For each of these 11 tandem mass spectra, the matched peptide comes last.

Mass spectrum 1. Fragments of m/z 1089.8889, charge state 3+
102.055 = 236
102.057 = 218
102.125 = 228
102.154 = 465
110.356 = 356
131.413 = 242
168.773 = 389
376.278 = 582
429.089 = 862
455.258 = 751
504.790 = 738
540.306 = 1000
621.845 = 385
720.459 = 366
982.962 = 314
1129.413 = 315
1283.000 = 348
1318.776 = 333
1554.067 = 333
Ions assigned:
m/z 102.055: imm E
m/z 376.278: y1
m/z 455.258: b6²⁺
m/z 504.790: b7²⁺
m/z 540.306: b8²⁺
m/z 621.845: b9²⁺
m/z 720.459: y5
Likeliest peptide: [+229.1629]-VTDHLNVAYYVADTFSEEYTGSSLK[+229.1629] [90%]
Mods: a TMT 6/10/11-plex tag on the N-terminus and a TMT 6/10/11-plex tag on K25
Cleavages seen: 6 of 24

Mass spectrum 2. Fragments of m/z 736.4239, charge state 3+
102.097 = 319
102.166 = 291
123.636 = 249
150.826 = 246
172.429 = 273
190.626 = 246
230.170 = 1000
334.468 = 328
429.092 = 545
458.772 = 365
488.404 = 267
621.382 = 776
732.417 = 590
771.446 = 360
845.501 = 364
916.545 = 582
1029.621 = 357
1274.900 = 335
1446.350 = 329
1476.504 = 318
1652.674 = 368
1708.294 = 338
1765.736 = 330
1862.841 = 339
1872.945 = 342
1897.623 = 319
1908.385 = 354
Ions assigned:
m/z 230.170: intact tag
m/z 621.382: y4
m/z 732.417: b5
m/z 845.501: b6
m/z 916.545: b7
m/z 1029.621: b8
Likeliest peptide: [+229.1629]-SLSSQLALELDTVGTSK[+229.1629] [90%]
Mods: a TMT 6/10/11-plex tag on the N-terminus and a TMT 6/10/11-plex tag on K17
Cleavages seen: 5 of 16
Species: Rattus norvegicus

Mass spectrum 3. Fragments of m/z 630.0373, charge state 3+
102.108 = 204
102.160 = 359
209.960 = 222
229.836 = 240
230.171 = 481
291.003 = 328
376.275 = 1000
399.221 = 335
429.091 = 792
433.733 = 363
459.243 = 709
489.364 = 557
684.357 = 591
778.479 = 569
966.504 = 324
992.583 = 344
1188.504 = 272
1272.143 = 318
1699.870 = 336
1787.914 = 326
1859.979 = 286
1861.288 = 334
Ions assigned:
m/z 230.171: intact tag
m/z 376.275: y1
m/z 459.243: b2
m/z 489.364: y2
m/z 684.357: b4
m/z 778.479: y5
Likeliest peptide: [+229.1629]-NDPQLSLISAMIK[+229.1629] [90%]
Mods: a TMT 6/10/11-plex tag on the N-terminus and a TMT 6/10/11-plex tag on K13
Cleavages seen: 5 of 12
Species: Rattus norvegicus

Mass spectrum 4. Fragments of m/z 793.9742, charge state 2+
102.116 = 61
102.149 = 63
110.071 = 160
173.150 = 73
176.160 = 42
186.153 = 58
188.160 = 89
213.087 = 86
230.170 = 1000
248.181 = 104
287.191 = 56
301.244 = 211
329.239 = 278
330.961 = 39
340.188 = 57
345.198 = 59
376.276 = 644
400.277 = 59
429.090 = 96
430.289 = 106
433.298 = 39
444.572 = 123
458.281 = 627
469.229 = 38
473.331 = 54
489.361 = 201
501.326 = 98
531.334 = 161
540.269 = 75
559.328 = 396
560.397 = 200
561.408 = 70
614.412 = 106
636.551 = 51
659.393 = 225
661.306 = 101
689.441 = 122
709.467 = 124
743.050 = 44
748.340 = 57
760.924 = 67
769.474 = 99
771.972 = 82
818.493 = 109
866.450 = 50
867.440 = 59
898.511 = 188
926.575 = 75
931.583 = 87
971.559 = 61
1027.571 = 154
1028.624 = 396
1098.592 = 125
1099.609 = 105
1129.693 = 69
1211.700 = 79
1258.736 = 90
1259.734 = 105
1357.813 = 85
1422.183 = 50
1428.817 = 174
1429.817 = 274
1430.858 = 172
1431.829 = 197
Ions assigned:
m/z 230.170: intact tag
m/z 301.244: a1
m/z 329.239: b1
m/z 340.188: int PLE
m/z 376.276: y1
m/z 430.289: a2
m/z 458.281: b2
m/z 469.229: int PLEE
m/z 489.361: y2
m/z 531.334: a3
m/z 540.269: int PLEEA
m/z 559.328: b3
m/z 560.397: y3
m/z 689.441: y4
m/z 769.474: b5
m/z 818.493: y5
m/z 898.511: b6
m/z 931.583: y6
m/z 1028.624: y7
m/z 1098.592: b8
Likeliest peptide: [+229.1629]-VETPLEEAIK[+229.1629] [99%]
Mods: a TMT 6/10/11-plex tag on the N-terminus and a TMT 6/10/11-plex tag on K10
Cleavages seen: 9 of 9
Species: Rattus norvegicus

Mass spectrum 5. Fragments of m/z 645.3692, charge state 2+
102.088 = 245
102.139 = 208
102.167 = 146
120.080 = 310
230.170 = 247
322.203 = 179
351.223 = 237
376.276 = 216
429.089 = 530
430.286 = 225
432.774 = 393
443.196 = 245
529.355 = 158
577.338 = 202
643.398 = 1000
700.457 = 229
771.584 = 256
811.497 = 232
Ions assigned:
m/z 120.080: imm F
m/z 230.170: intact tag
m/z 430.286: b2
m/z 529.355: b3
m/z 643.398: b4
m/z 811.497: b6
Likeliest peptide: [+229.1629]-LSVNPAVFDV [90%]
Mods: a TMT 6/10/11-plex tag on the N-terminus
Cleavages seen: 4 of 9

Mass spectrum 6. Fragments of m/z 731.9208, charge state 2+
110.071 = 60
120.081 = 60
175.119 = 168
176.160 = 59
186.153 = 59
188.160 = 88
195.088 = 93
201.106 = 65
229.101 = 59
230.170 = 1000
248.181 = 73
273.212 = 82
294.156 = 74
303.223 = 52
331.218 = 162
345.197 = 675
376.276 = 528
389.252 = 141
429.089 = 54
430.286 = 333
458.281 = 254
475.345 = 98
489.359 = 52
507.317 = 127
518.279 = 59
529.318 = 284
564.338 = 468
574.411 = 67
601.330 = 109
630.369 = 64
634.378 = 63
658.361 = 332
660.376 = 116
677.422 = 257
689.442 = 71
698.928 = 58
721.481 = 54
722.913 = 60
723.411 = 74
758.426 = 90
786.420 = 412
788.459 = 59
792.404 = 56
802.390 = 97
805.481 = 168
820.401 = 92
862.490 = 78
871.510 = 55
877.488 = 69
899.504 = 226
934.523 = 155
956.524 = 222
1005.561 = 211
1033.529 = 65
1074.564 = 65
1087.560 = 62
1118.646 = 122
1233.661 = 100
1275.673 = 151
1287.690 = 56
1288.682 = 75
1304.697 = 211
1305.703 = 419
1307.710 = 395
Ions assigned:
m/z 230.170: intact tag
m/z 345.197: b1
m/z 376.276: y1
m/z 430.286: a2
m/z 458.281: b2
m/z 507.317: y2
m/z 529.318: b3
m/z 564.338: y3
m/z 630.369: a4
m/z 658.361: b4
m/z 677.422: y4
m/z 722.913: prec-H2O²⁺
m/z 723.411: prec-NH3²⁺
m/z 758.426: a5
m/z 786.420: b5
m/z 788.459: y5-NH3
m/z 805.481: y5
m/z 871.510: a6
m/z 899.504: b6
m/z 934.523: y6
m/z 956.524: b7
m/z 1005.561: y7
m/z 1087.560: b8
m/z 1118.646: y8
Likeliest peptide: [+229.1629]-DIAEQLGMK[+229.1629] [99%]
Mods: a TMT 6/10/11-plex tag on the N-terminus and a TMT 6/10/11-plex tag on K9
Cleavages seen: 8 of 8

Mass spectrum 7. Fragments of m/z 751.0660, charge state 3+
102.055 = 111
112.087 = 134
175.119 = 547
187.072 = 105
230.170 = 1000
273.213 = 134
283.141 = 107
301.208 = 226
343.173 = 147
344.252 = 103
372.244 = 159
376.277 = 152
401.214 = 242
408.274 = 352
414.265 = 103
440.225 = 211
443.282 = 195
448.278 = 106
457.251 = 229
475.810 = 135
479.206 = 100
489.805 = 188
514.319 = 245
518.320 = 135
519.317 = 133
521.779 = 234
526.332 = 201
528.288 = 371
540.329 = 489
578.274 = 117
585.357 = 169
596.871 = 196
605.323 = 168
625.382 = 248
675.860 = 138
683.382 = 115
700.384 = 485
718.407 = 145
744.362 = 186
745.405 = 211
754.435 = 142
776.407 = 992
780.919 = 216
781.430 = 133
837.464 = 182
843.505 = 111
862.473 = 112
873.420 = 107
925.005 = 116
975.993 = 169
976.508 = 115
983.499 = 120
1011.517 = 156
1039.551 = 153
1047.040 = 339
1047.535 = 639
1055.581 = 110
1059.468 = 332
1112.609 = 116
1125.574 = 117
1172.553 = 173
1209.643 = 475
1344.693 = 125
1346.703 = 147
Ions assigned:
m/z 102.055: imm E
m/z 112.087: imm R-NH3
m/z 175.119: y1
m/z 187.072: int AD
m/z 230.170: intact tag
m/z 273.213: a1
m/z 301.208: b1
m/z 343.173: int GER
m/z 344.252: a2
m/z 372.244: b2
m/z 440.225: int GERP
m/z 443.282: b3
m/z 479.206: y4
m/z 514.319: b4
m/z 521.779: b9²⁺
m/z 528.288: y10²⁺
m/z 578.274: y5
m/z 585.357: b5
m/z 605.323: y12²⁺
m/z 675.860: b13²⁺
m/z 683.382: y13²⁺
m/z 700.384: b6
m/z 776.407: y15²⁺
m/z 780.919: b15²⁺
m/z 837.464: b16²⁺
m/z 975.993: y20²⁺
m/z 1055.581: y10
m/z 1209.643: y12
Likeliest peptide: [+229.1629]-AAAAADGERPGPGPLLVGC[+57.0215]SR [99%]
Mods: a TMT 6/10/11-plex tag on the N-terminus and carbamidomethylation on C19
Cleavages seen: 14 of 20
Species: Rattus norvegicus

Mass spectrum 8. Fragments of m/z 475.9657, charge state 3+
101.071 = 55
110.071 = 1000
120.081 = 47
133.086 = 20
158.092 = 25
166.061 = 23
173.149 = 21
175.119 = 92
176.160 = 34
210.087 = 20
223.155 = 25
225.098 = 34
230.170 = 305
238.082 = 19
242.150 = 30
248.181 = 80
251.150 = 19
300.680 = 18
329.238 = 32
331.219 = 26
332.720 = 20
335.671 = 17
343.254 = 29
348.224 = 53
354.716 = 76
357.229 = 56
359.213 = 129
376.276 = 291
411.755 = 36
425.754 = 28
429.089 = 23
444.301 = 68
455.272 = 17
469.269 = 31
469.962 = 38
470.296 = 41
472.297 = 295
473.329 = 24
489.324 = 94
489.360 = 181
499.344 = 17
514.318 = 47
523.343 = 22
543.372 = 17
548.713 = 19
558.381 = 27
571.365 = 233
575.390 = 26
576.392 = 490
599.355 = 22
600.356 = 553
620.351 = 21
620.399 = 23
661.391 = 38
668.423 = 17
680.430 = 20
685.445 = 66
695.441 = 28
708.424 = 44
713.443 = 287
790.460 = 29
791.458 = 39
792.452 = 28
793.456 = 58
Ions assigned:
m/z 101.071: imm Q
m/z 110.071: imm H
m/z 223.155: int IH-CO
m/z 225.098: int HS
m/z 230.170: intact tag
m/z 242.150: int LQ
m/z 251.150: int IH
m/z 331.219: a1
m/z 348.224: y4-H2O²⁺
m/z 357.229: y4²⁺
m/z 359.213: b1
m/z 376.276: y1
m/z 425.754: b5²⁺
m/z 444.301: a2
m/z 469.269: b6²⁺
m/z 469.962: prec-H2O³⁺
m/z 470.296: prec-NH3³⁺
m/z 472.297: b2
m/z 489.360: y2
m/z 558.381: y3-H2O
m/z 576.392: y3
m/z 600.356: b3
m/z 685.445: a4
m/z 695.441: y4-H2O
m/z 713.443: b4
Likeliest peptide: [+229.1629]-ELQIHSLK[+229.1629] [99%]
Mods: a TMT 6/10/11-plex tag on the N-terminus and a TMT 6/10/11-plex tag on K8
Cleavages seen: 7 of 7
Species: Rattus norvegicus

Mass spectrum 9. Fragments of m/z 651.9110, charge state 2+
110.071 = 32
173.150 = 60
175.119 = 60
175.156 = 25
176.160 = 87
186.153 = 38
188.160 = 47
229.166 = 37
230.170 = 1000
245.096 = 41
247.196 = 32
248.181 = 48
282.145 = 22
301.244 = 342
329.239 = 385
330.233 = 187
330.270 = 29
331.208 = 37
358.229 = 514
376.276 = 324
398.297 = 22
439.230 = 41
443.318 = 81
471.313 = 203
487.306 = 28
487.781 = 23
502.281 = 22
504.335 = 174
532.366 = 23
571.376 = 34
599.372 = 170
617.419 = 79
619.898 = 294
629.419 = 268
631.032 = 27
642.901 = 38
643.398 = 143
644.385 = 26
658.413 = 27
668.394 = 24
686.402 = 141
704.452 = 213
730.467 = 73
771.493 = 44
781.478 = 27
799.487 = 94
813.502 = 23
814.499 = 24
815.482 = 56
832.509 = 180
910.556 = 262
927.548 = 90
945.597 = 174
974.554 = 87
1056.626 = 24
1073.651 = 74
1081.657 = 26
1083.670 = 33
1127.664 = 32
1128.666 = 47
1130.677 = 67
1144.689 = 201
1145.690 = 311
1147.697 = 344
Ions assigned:
m/z 230.170: intact tag
m/z 330.233: a1
m/z 358.229: b1
m/z 376.276: y1
m/z 443.318: a2
m/z 471.313: b2
m/z 487.306: y2-NH3
m/z 504.335: y2
m/z 571.376: a3
m/z 599.372: b3
m/z 617.419: y3
m/z 642.901: prec-H2O²⁺
m/z 643.398: prec-NH3²⁺
m/z 658.413: a4
m/z 668.394: b4-H2O
m/z 686.402: b4
m/z 704.452: y4
m/z 771.493: a5
m/z 781.478: b5-H2O
m/z 799.487: b5
m/z 814.499: y5-H2O
m/z 815.482: y5-NH3
m/z 832.509: y5
m/z 927.548: b6
m/z 945.597: y6
Likeliest peptide: [+229.1629]-QIQSLQK[+229.1629] [99%]
Mods: a TMT 6/10/11-plex tag on the N-terminus and a TMT 6/10/11-plex tag on K7
Cleavages seen: 6 of 6
Species: Rattus norvegicus

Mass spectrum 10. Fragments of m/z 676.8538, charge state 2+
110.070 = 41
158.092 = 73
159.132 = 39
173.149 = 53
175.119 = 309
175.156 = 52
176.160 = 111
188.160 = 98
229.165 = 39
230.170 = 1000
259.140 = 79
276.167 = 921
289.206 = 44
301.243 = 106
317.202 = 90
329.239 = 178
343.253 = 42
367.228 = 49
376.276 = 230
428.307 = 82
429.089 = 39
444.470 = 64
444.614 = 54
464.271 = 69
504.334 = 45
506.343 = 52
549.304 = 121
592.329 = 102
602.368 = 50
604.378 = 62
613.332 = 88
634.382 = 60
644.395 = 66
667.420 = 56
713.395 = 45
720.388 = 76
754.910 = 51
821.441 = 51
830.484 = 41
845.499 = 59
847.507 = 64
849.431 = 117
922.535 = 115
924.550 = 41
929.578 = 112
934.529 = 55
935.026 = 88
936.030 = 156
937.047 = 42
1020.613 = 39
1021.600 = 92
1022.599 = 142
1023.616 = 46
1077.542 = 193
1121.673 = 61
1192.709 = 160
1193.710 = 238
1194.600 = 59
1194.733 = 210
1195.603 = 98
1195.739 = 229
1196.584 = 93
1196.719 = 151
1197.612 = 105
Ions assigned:
m/z 158.092: y1-NH3
m/z 175.119: y1
m/z 230.170: intact tag
m/z 259.140: y2-NH3
m/z 276.167: y2
m/z 289.206: a1
m/z 317.202: b1
m/z 464.271: b2
m/z 592.329: b3
m/z 720.388: b4
m/z 821.441: a5
m/z 849.431: b5
m/z 1077.542: b7
Likeliest peptide: [+229.1629]-SFQQELDTR [99%]
Mods: a TMT 6/10/11-plex tag on the N-terminus
Cleavages seen: 7 of 8
Species: Rattus norvegicus

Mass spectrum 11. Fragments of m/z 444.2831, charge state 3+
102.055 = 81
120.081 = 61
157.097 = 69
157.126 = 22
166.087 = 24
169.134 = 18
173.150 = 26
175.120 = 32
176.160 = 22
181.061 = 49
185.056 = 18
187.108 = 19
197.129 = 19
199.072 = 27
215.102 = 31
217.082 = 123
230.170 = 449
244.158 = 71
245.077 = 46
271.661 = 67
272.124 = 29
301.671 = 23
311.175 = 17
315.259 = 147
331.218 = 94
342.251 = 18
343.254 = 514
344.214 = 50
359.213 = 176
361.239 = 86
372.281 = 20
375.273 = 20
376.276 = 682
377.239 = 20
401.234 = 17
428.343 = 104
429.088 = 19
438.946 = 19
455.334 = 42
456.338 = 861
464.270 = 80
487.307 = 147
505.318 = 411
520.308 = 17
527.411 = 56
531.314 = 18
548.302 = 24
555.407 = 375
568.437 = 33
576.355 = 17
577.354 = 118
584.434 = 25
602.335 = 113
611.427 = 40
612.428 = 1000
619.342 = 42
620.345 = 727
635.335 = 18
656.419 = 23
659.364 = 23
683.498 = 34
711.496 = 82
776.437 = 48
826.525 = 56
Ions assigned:
m/z 102.055: imm E
m/z 157.097: int VG
m/z 187.108: int VD-CO
m/z 215.102: int VD
m/z 217.082: int DE-CO
m/z 230.170: intact tag
m/z 244.158: y2-H2O²⁺
m/z 245.077: int DE
m/z 272.124: int GVD
m/z 301.671: y3-H2O²⁺
m/z 315.259: a1
m/z 343.254: b1
m/z 376.276: y1
m/z 428.343: a2
m/z 456.338: b2
m/z 487.307: y2-H2O
m/z 505.318: y2
m/z 527.411: a3
m/z 555.407: b3
m/z 584.434: a4
m/z 602.335: y3-H2O
m/z 612.428: b4
m/z 620.345: y3
m/z 683.498: a5
m/z 711.496: b5
m/z 776.437: y5
m/z 826.525: b6
Likeliest peptide: [+229.1629]-LLVGVDEK[+229.1629] [99%]
Mods: a TMT 6/10/11-plex tag on the N-terminus and a TMT 6/10/11-plex tag on K8
Cleavages seen: 7 of 7
Species: Rattus norvegicus

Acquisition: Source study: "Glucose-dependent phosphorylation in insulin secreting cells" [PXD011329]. The sample comes from Rattus norvegicus. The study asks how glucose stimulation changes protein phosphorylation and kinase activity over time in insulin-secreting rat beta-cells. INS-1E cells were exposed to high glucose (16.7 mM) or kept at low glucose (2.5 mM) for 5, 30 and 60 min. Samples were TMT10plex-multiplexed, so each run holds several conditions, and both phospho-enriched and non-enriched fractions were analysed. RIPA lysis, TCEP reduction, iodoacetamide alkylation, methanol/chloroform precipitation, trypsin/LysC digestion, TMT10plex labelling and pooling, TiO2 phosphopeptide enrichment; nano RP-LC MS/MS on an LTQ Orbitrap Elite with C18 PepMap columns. Cleavage enzyme: trypsin. Acquisition was done on LTQ Orbitrap Elite.